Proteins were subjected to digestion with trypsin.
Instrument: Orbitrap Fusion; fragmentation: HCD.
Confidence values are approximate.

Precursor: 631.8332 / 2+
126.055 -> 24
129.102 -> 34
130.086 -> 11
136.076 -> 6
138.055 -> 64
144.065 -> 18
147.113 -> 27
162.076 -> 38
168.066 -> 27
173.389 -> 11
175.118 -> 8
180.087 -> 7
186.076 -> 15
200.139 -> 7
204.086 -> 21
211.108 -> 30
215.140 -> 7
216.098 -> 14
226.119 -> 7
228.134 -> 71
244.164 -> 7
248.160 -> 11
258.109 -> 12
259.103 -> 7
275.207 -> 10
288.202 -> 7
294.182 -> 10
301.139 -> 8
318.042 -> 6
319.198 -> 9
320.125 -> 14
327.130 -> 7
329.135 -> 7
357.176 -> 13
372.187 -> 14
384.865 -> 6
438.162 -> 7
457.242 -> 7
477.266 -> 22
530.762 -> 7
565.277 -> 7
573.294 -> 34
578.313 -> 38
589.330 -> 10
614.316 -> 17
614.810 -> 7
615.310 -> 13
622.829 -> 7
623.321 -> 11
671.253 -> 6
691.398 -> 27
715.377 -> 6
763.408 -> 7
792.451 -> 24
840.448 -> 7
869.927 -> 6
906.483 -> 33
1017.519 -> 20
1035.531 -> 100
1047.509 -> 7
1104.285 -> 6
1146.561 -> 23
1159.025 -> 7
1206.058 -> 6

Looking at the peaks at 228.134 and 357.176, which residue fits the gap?
The residue matching the gap of 129.042 is glutamate (E), residue mass 129.043.

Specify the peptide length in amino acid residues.
Residue count: 12.

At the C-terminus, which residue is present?
Lysine, i.e. K.

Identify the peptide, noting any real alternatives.
1) VQENTLTGTATK (very high)

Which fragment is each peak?
y1-H2O 129.10; y1-NH3 130.09; y1 147.11; a2 200.14; b2-NH3 211.11; TL internal 215.14; NT internal 216.10; b2 228.13; y2 248.16; QE internal 258.11; y3 319.20; b3 357.18; y5 477.27; y11-H2O^2+ 573.29; y6 578.31; p-H2O^2+ 622.83; p-NH3^2+ 623.32; y7 691.40; y8 792.45; y9 906.48; y10-H2O 1017.52; y10 1035.53; y11-NH3 1146.56